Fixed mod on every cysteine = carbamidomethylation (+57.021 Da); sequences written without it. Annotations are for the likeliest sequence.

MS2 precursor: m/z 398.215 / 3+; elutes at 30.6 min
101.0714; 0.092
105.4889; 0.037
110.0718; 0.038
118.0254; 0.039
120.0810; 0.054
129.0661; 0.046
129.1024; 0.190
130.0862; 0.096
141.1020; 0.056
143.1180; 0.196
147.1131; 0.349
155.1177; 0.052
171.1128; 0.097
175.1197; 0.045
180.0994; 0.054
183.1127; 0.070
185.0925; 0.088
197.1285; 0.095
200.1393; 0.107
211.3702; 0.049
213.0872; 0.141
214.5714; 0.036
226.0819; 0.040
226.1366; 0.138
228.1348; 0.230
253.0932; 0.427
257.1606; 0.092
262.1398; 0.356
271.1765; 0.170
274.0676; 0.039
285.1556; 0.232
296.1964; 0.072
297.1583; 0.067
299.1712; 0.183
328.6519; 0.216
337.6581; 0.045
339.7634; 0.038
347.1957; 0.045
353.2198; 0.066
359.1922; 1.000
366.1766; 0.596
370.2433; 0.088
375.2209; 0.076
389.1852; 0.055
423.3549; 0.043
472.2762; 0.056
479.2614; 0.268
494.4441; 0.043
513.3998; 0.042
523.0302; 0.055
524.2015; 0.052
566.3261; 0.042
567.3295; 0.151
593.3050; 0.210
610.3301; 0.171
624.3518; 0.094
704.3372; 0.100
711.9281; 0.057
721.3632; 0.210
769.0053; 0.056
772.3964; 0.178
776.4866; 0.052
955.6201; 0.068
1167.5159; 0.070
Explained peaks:
y1 +K	147.11
y2 +D	262.14
y3 +P	359.19
y3(2+)	180.10
y4 +I	472.28
b2 +DH	253.09
b3 +L	366.18
b4 +I	479.26
b5 +N	593.31
b5(2+)	297.16
b6 +Q	721.36
y1-H2O	129.10
y1-NH3	130.09
b6-NH3	704.34
int PD-CO	185.09
int IN-CO	200.14
int PD	213.09
int IN	228.13
immonium Q	101.07
immonium H	110.07
Proposed sequence: DHLINQIPDK (confidence 99%)
Modifications: none; Molecular formula: C52H85N15O17; Monoisotopic mass: 1191.6248 Da; Share of listed intensity explained: 56%; Precursor neutral mass: 1191.623 Da

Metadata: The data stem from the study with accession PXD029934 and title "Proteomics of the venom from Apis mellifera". Sample source (organism): Apis mellifera. The sample: material: crude venom. Digest: trypsin. The mass spectrometer was Q Exactive HF-X.